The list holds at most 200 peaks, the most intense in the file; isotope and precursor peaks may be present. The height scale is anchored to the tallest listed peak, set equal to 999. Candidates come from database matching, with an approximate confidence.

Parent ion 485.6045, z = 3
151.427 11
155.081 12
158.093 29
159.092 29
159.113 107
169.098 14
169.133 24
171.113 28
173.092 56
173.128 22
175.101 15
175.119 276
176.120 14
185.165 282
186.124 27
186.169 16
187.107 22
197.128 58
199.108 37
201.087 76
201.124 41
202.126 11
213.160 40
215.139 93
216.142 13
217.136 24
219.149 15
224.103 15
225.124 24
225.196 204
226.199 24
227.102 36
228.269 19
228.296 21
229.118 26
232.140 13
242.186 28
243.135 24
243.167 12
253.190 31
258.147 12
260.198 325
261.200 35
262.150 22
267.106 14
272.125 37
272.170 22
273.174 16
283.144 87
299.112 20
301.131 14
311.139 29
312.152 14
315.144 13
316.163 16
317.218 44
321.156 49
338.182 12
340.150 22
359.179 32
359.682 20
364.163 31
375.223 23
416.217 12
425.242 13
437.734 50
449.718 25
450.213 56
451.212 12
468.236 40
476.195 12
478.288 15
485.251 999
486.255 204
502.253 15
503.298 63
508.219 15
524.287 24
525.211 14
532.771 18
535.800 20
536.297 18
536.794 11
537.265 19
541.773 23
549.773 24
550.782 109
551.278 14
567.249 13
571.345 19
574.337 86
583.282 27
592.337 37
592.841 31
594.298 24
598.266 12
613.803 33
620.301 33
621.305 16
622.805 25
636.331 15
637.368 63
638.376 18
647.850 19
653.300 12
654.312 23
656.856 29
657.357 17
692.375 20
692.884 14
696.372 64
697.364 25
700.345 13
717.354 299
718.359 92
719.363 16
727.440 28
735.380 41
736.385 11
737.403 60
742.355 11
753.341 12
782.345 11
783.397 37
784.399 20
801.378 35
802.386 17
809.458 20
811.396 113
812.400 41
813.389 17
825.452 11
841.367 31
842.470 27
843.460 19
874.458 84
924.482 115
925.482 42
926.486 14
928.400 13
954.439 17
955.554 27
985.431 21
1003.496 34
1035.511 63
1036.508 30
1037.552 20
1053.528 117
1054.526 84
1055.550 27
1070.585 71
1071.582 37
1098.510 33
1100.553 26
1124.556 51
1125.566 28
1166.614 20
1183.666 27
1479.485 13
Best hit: AAELDLDRPVDLK (probable, 90%)
Monoisotopic mass: 1453.7777 Da; Precursor mass error: +9.6 ppm; Share of listed intensity explained: 13%; Cleavages seen: 10 of 12; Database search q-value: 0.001; Residues whose order the peaks leave open: P9-V10, L12-K13
Peak assignments: 260.198 (y2), 1070.585 (y9), 272.125 (b3), 1071.582 (y9 M+1), 592.337 (y10 2+), 261.200 (y2 M+1), 592.841 (y10 2+ M+1), 656.856 (y11 2+), 242.186 (y2-H2O), 727.440 (y6), 955.554 (y8), 1183.666 (y10), 842.470 (y7), 375.223 (y3), 692.375 (y12 2+), 535.800 (y9 2+), 647.850 (y11-H2O 2+), 571.345 (y5), 536.297 (y9 2+ M+1), 657.357 (y11 2+ M+1), 478.288 (y8 2+), 243.167 (y2-NH3), 825.452 (y7-NH3), 536.794 (y9 2+ M+2)
Probable second peptide in the scan: VIGSPEHYAWGIK/3 at m/z 486.26, with 213.160 (b2), 317.218 (y3), 503.298 (y4), 574.337 (y5), 737.403 (y6), 874.458 (y7), 1003.496 (y8), 1100.553 (y9)

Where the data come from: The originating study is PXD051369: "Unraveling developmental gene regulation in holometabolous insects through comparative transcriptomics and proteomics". Sample from Bombyx mori. Sample conditions: material: whole animal; time: egg, freshly laid (white); stage: egg. Proteins were cut into peptides with trypsin. How were the spectra acquired? On Orbitrap Exploris 480, using HCD.